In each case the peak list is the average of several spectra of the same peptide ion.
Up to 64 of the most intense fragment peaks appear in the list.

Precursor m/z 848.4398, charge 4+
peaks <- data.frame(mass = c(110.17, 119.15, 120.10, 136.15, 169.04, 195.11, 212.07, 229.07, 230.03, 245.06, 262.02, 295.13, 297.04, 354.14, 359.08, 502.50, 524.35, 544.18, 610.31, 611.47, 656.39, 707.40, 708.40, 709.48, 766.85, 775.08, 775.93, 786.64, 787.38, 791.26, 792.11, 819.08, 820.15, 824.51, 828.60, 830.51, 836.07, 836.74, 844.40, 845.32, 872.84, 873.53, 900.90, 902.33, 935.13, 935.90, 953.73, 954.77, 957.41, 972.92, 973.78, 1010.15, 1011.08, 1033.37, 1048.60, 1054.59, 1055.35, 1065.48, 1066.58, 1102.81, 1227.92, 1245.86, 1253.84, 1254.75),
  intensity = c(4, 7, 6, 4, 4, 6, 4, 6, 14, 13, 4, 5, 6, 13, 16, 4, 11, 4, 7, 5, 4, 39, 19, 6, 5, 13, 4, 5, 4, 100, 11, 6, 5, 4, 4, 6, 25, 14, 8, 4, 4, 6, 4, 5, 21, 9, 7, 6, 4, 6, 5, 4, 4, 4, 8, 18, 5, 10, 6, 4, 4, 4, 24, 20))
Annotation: 791.26 (b15-H2O++); 707.40 (y7+); 836.07 (y23+++); 1253.84 (y23++); 935.13 (y26+++); 708.40 (y7+ iso1); 1054.59 (y29+++); 230.03 (b2+); 354.14 (y7++); 844.40 (y8+); 610.31 (y6+); 953.73 (y17++); 957.41 (y9+); 212.07 (b2-H2O+); 110.17 (Imm-H); 845.32 (y8+ iso1); 1010.15 (y18++)
Suggested sequence: TQPM(ox)N(deam)PAQPGFSVLNHQIQVTQLHPPGAIPR, 45%; alternatively TQPM(ox)NPAQ(deam)PGFSVLNHQIQVTQLHPPGAIPR, 15%; alternatively TQPM(ox)NPAQPGFSVLNHQIQVTQ(deam)LHPPGAIPR, 10%; alternatively TQPM(ox)NPAQPGFSVLNHQ(deam)IQVTQLHPPGAIPR, 5%
Same sequence; the site is what is uncertain.

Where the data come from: Material from Zea mays was analysed. Fragmented by HCD. Expect fragment mass errors of up to 0.5 m/z.